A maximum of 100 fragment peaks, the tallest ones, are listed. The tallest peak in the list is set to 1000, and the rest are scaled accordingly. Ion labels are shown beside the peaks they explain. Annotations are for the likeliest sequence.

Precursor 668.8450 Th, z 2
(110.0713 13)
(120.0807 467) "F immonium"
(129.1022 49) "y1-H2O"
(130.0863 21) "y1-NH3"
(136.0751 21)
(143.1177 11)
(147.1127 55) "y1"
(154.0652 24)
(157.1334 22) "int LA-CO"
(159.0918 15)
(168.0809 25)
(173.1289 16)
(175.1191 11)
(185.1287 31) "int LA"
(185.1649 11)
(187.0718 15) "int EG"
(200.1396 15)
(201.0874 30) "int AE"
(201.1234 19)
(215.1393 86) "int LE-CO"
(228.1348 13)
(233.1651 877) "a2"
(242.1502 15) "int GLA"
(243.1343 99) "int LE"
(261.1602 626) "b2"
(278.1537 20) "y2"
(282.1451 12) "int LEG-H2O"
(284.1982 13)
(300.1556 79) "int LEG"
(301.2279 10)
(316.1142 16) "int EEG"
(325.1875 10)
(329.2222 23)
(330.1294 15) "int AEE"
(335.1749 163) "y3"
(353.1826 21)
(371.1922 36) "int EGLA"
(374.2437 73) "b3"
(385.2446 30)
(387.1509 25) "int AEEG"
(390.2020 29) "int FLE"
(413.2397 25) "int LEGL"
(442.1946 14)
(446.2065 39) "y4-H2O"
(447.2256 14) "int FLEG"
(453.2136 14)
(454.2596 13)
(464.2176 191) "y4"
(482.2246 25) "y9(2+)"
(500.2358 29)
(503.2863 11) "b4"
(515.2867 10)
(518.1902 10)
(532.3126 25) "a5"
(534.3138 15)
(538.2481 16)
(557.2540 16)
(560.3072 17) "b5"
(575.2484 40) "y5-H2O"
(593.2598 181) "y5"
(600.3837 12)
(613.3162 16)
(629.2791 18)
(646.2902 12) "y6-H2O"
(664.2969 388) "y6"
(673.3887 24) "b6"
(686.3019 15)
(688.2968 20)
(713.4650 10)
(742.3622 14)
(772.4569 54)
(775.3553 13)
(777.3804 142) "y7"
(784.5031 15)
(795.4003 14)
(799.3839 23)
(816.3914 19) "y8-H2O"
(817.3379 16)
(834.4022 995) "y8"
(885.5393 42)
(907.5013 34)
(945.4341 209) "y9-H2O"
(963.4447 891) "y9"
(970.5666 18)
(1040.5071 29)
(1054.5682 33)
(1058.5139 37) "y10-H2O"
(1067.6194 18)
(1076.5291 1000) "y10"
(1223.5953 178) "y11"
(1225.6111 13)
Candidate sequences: {"LFLEGLAEEGMK": "99%"}
Modifications: none | Monoisotopic mass: 1335.6744 Da | Bond coverage: 11 of 11 | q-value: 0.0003 | Precursor neutral mass: 1335.675 Da

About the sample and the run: Proteins were proteolysed with trypsin. Spectrometer: Orbitrap Exploris 480.